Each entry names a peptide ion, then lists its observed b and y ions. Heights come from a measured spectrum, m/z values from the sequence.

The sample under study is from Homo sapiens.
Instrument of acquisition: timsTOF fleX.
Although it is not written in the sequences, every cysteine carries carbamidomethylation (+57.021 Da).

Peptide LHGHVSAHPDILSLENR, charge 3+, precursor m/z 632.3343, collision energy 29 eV
526.257;82 (b10++)|531.289;63 (y4+)|618.321;57 (y5+)|632.836;83 (y11++)|682.857;65 (b13++)|
731.405;54 (y6+)|839.427;59 (b8+)|844.489;79 (y7+)|936.480;98 (b9+)|959.516;100 (y8+)

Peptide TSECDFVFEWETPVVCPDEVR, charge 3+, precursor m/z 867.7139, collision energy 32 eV
308.158;92 (y5++)|388.174;41 (y6++)|437.708;82 (y7++)|535.769;100 (y9++)|586.292;69 (y10++)|
615.310;35 (y5+)|740.256;9 (b6+)|743.853;53 (y12++)|775.340;78 (y6+)|808.375;66 (y13++)|
839.324;47 (b7+)|874.409;31 (y7+)|881.909;45 (y14++)|973.477;17 (y8+)|986.392;47 (b8+)|
1004.977;40 (y16++)|1070.530;32 (y9+)|1115.435;40 (b9+)|1171.578;60 (y10+)|1301.514;57 (b10+)

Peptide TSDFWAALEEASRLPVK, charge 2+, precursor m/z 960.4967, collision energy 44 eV
343.234;78 (y3+)|456.318;61 (y4+)|612.419;68 (y5+)|637.262;68 (b5+)|770.488;100 (y7+)|
779.336;44 (b7+)|892.420;57 (b8+)|899.531;66 (y8+)|1141.658;72 (y10+)|1212.695;62 (y11+)|
1283.732;23 (y12+)

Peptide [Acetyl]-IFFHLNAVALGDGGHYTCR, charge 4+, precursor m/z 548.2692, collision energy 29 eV
483.198;76 (y8++)|511.709;100 (y9++)|568.251;98 (y10++)|587.298;80 (b4+)|599.261;38 (y4+)|
603.770;47 (y11++)|653.304;94 (y12++)|688.822;89 (y13++)|700.382;94 (b5+)|736.320;54 (y5+)|
814.425;52 (b6+)|850.362;11 (y7+)|885.462;25 (b7+)|984.530;50 (b8+)|1022.411;72 (y9+)|
1055.567;75 (b9+)

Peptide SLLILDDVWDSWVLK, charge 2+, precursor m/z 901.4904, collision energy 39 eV
201.123;71 (b2+)|314.207;59 (b3+)|427.292;92 (b4+)|540.376;43 (b5+)|545.345;68 (y4+)|
747.404;58 (y6+)|869.498;38 (b8+)|933.483;100 (y7+)|1032.551;19 (y8+)|1055.577;47 (b9+)|
1147.578;51 (y9+)|1262.605;22 (y10+)|1375.689;9 (y11+)|1443.715;9 (b12+)

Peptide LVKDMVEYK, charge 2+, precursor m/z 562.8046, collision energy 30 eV
310.176;42 (y2+)|341.255;20 (b3+)|439.219;26 (y3+)|456.282;52 (b4+)|538.287;21 (y4+)|
587.322;20 (b5+)|669.328;36 (y5+)|686.391;23 (b6+)|784.355;70 (y6+)|815.433;27 (b7+)|
912.450;100 (y7+)|978.496;26 (b8+)|1011.518;14 (y8+)

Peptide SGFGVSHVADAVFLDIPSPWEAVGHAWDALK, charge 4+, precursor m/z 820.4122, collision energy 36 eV
331.234;15 (y3+)|564.278;44 (b12++)|637.812;55 (b13++)|703.377;28 (y6+)|740.373;42 (y13++)|
751.867;48 (b15++)|783.889;48 (y14++)|832.415;87 (y15++)|842.416;37 (b9+)|888.957;6 (y16++)|
897.458;47 (y8+)|946.471;39 (y17++)|957.442;14 (b10+)|1028.480;62 (b11+)|1076.547;100 (y19++)|
1127.548;25 (b12+)|1274.616;21 (b13+)

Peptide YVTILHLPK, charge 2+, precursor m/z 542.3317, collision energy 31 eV
263.139;17 (b2+)|357.250;31 (y3+)|364.187;12 (b3+)|477.271;3 (b4+)|494.309;15 (y4+)|
590.355;19 (b5+)|607.393;47 (y5+)|720.477;22 (y6+)|727.414;20 (b6+)|821.524;100 (y7+)|
840.498;13 (b7+)|920.593;11 (y8+)|937.551;13 (b8+)

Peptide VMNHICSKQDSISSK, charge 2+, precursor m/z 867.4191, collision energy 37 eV
321.177;52 (y3+)|434.261;94 (y4+)|521.293;100 (y5+)|595.302;50 (b5+)|755.333;62 (b6+)|
842.365;20 (b7+)|1098.518;74 (b9+)|1139.536;63 (y10+)|1252.620;81 (y11+)

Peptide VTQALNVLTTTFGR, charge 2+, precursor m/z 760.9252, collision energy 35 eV
379.209;70 (y3+)|400.219;63 (b4+)|513.303;66 (b5+)|581.304;100 (y5+)|627.346;23 (b6+)|
682.352;56 (y6+)|726.414;24 (b7+)|795.436;61 (y7+)|839.499;50 (b8+)|894.504;54 (y8+)|
1008.547;42 (y9+)|1121.631;51 (y10+)|1192.668;62 (y11+)

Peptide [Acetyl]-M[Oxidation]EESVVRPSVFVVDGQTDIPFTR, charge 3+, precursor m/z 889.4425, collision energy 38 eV
425.227;100 (y7++)|445.208;53 (b7++)|448.138;76 (b3+)|489.256;52 (y8++)|520.288;97 (y4+)|
535.170;91 (b4+)|575.280;95 (y10++)|624.815;53 (y11++)|633.372;53 (y5+)|634.239;44 (b5+)|
660.319;45 (b11++)|674.349;36 (y12++)|709.853;79 (b12++)|733.307;27 (b6+)|748.399;88 (y6+)|
759.387;49 (b13++)|849.446;58 (y7+)|889.408;58 (b7+)|889.460;74 (y16++)|959.964;48 (b17++)|
967.510;61 (y17++)|977.505;28 (y8+)|1034.526;58 (y9+)|1073.493;8 (b9+)|1110.095;52 (y20++)|
1122.546;47 (b20++)|1149.553;62 (y10+)|1172.562;19 (b10+)|1239.137;80 (y22++)|1248.622;46 (y11+)|
1319.630;26 (b11+)|1418.698;16 (b12+)|1517.767;8 (b13+)

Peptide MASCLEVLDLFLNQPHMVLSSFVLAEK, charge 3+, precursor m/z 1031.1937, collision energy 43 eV
276.155;45 (y2+)|450.148;39 (b4+)|460.277;27 (y4+)|563.232;46 (b5+)|680.868;52 (y12++)|
692.274;24 (b6+)|729.395;47 (y13++)|791.343;56 (b7+)|793.424;100 (y14++)|793.445;6 (y7+)|
850.445;15 (y15++)|904.427;16 (b8+)|906.987;39 (y16++)|980.522;53 (y17++)|1000.476;31 (b17++)|
1019.454;48 (b9+)|1037.064;37 (y18++)|1092.630;23 (y10+)|1094.577;55 (y19++)|1106.552;54 (b19++)|
1132.538;29 (b10+)|1151.119;69 (y20++)|1200.653;25 (y21++)|1265.175;54 (y22++)|1279.606;25 (b11+)|
1321.717;37 (y23++)|1401.732;34 (y24++)|1445.248;44 (y25++)|1457.782;6 (y13+)|1506.733;27 (b13+)|
1634.792;24 (b14+)

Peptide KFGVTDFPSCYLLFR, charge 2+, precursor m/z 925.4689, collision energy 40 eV
432.261;66 (b4+)|435.271;55 (y3+)|533.308;100 (b5+)|548.355;76 (y4+)|648.335;88 (b6+)|
795.404;89 (b7+)|871.449;67 (y6+)|892.456;67 (b8+)|958.482;52 (y7+)|1055.534;66 (y8+)|
1202.603;26 (y9+)|1317.630;88 (y10+)